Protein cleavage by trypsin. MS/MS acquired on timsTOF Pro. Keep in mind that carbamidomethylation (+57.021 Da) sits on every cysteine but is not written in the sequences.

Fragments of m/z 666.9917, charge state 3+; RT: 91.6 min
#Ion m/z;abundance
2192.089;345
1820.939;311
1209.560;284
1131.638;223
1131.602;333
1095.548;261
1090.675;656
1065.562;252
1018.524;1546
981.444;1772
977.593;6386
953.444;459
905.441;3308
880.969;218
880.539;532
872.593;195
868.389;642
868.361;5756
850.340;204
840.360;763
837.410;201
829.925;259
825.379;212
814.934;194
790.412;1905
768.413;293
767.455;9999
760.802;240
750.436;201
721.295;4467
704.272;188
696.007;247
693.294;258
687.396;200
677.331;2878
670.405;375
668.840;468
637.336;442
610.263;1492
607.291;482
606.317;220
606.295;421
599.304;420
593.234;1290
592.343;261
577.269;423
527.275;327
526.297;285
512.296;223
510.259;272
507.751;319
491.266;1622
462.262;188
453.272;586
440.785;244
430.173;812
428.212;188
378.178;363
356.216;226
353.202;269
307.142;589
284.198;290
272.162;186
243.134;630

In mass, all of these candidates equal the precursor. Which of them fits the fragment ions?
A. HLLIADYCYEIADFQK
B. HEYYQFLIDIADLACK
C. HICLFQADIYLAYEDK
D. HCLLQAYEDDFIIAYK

B; HEYYQFLIDIADLACK.

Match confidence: near certain, 99%
Explained peaks: 307.142 y2, 378.178 y3, 430.173 b3, 491.266 y4, 593.234 b4, 606.295 y5, 677.331 y6, 704.272 b5-NH3, 721.295 b5, 790.412 y7, 850.340 b6-H2O, 868.361 b6, 905.441 y8, 981.444 b7, 1018.524 y9, 1131.602 y10, 1209.560 b9